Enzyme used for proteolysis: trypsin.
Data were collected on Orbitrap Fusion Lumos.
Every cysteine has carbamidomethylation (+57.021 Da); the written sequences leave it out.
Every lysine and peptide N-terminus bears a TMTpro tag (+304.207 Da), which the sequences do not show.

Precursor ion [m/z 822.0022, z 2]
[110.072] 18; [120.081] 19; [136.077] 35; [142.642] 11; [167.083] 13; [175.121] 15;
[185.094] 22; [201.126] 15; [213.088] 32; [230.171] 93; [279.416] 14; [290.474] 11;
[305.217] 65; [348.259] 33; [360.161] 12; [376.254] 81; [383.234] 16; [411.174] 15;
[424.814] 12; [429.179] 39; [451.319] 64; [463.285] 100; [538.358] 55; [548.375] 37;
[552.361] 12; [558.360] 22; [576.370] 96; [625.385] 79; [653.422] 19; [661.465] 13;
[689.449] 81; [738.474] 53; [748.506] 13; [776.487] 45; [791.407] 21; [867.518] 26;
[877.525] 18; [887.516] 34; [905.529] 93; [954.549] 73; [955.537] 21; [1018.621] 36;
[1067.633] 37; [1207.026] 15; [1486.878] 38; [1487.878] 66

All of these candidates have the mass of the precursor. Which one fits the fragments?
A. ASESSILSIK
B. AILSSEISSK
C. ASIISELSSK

Option: C; peptide: ASIISELSSK.

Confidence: 99%
Identified fragments: 451.32 -> y1 | 538.36 -> y2 | 625.39 -> y3 | 738.47 -> y4 | 867.52 -> y5 | 954.55 -> y6 | 1067.63 -> y7 | 376.25 -> b1 | 463.29 -> b2 | 576.37 -> b3 | 689.45 -> b4 | 776.49 -> b5 | 905.53 -> b6 | 1018.62 -> b7 | 558.36 -> b3-H2O | 887.52 -> b6-H2O | 348.26 -> a1 | 548.38 -> a3 | 661.47 -> a4 | 201.13 -> internal-SI | 305.22 -> tag ion